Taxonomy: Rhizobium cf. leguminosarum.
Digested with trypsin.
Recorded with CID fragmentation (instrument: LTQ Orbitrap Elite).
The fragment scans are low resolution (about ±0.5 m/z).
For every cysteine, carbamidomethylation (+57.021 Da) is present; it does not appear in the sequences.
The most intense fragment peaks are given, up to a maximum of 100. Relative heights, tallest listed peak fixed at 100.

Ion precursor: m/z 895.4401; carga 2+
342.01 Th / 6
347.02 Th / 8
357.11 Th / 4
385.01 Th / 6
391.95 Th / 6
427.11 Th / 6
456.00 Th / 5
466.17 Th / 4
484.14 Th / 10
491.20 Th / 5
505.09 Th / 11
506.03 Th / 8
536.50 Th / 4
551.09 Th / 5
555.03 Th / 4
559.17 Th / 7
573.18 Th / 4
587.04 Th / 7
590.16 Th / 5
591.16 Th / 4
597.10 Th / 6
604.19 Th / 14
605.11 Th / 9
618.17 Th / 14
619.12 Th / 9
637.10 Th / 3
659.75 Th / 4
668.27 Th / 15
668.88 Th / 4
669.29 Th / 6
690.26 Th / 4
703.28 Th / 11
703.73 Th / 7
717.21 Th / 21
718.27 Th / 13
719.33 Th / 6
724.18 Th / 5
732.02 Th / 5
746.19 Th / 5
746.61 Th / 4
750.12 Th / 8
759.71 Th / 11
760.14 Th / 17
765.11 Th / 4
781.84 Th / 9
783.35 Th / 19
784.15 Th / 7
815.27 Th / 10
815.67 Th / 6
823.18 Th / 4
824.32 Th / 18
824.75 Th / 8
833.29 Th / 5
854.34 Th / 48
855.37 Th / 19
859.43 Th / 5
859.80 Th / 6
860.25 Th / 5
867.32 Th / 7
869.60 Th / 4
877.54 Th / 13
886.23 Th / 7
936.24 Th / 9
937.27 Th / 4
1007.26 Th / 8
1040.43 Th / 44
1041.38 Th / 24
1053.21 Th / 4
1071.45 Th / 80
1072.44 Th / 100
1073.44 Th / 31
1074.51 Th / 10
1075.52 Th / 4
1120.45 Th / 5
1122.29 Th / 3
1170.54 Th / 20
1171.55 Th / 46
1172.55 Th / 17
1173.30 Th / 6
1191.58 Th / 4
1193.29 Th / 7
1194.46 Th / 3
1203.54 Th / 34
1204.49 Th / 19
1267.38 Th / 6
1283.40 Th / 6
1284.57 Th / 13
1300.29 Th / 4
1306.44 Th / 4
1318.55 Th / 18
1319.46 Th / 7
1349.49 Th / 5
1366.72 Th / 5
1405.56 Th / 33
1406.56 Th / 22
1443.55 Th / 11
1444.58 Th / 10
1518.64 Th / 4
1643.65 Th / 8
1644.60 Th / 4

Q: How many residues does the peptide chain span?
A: Number of residues: 16.

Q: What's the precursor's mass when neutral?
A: Using (m/z − 1.00728) × 2, the mass is 1788.866 Da.

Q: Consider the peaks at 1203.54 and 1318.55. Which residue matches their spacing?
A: The difference is 115.01, which corresponds to aspartate (D), residue mass 115.03.

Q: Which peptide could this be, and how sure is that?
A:
- AAELSDYWADALHSLK [99%]

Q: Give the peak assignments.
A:
ion	m/z
y3	347.02
a4	357.11
b4	385.01
y4-H2O	466.17
y4	484.14
a6	559.17
b6	587.04
y11^2+	659.75
y6	668.27
y12^2+	703.28
b7	750.12
y13^2+	759.71
y7	783.35
y7 isotope	784.15
y14-H2O^2+	815.27
y14^2+	824.32
y8	854.34
y8 isotope	855.37
y15^2+	859.80
b8	936.24
b8 isotope	937.27
b9	1007.26
y9	1040.43
y9 isotope	1041.38
b10	1122.29
b11	1193.29
b11 isotope	1194.46
y10	1203.54
y10 isotope	1204.49
b12	1306.44
y11	1318.55
y11 isotope	1319.46
y12	1405.56
y12 isotope	1406.56
b13	1443.55
b13 isotope	1444.58
y13	1518.64
b15	1643.65
b15 isotope	1644.60